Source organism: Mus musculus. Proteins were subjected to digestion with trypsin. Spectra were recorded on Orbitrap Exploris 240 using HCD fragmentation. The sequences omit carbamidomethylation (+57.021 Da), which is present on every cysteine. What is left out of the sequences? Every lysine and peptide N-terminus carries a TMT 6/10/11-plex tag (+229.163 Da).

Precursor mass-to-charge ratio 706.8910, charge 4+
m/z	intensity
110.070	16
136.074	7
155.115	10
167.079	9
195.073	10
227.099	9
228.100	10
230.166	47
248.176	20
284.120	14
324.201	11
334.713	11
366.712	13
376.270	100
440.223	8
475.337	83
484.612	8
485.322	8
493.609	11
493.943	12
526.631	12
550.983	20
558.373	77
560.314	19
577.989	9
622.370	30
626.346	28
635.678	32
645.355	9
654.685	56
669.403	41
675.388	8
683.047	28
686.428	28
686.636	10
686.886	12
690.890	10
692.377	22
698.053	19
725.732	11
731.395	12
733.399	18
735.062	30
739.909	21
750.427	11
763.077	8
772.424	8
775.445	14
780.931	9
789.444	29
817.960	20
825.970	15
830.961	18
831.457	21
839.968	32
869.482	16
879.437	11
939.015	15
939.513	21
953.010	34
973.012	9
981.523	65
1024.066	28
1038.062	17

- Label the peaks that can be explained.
  y1 +K at 376.270 | y2 +V at 475.337 | y3 +M[Oxidation] at 622.370 | y4 +Q at 750.427 | b5 at 879.437 | b5^2 at 440.223 | b7^2 +LK at 675.388 | b8^2 +E at 739.909 | b8^3 at 493.609 | b9^2 +V at 789.444 | b9^3 at 526.631 | b10^2 +T at 839.968 | b10^3 at 560.314 | b12^2 +PE at 953.010 | b12^3 at 635.678 | b13^2 +G at 981.523 | b13^3 at 654.685 | b14^2 +L at 1038.062 | b14^3 at 692.377 | b15^3 +Q at 735.062 | y3-64 at 558.373 | y4-64 at 686.428 | y4-17 at 733.399 | b8-17^2 at 731.395 | b9-17^2 at 780.931 | b10-18^2 at 830.961 | b10-17^2 at 831.457 | b13-17^2 at 973.012 | precursor-64^4 at 690.890 | int(PE) at 227.099 | int(PEG) at 284.120 | immonium Y at 136.074 | tag ion at 230.166 | b8^3+i at 493.943

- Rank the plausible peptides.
  #1 QSYRDLKEVTPEGLQM[Oxidation]VK - 99%

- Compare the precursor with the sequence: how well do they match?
  The theoretical m/z is 706.9016, which gives an error of -15.0 ppm.